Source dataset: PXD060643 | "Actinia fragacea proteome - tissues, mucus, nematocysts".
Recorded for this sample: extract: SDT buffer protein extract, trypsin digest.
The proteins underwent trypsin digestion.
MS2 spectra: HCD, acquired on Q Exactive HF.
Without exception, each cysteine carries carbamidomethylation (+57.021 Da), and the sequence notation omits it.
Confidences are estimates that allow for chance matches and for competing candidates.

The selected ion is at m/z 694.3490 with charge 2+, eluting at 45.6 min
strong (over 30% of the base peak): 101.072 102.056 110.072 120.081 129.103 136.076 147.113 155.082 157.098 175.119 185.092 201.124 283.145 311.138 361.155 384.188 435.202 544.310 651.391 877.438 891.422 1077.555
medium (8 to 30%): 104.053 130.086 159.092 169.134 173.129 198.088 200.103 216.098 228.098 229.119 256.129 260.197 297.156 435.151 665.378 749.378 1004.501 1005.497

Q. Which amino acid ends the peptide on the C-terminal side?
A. Lysine, symbol K.

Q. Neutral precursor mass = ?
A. 1386.683 Da, found by subtracting 1.00728 from the m/z and multiplying the difference by 2.

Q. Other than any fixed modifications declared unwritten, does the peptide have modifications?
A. No reportable modification.

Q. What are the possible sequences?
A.
1. SPAQILEDVCQK | firm, 99%

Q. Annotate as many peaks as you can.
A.
- y1-H2O, 129.103
- y1, 147.113
- Q immonium, 101.072
- b2, 185.092
- y7, 891.422
- E immonium, 102.056
- y3, 435.202
- b4, 384.188
- a2, 157.098
- y8 isotope, 1005.497
- PAQ internal, 297.156
- y1-NH3, 130.086
- b3, 256.129
- y8, 1004.501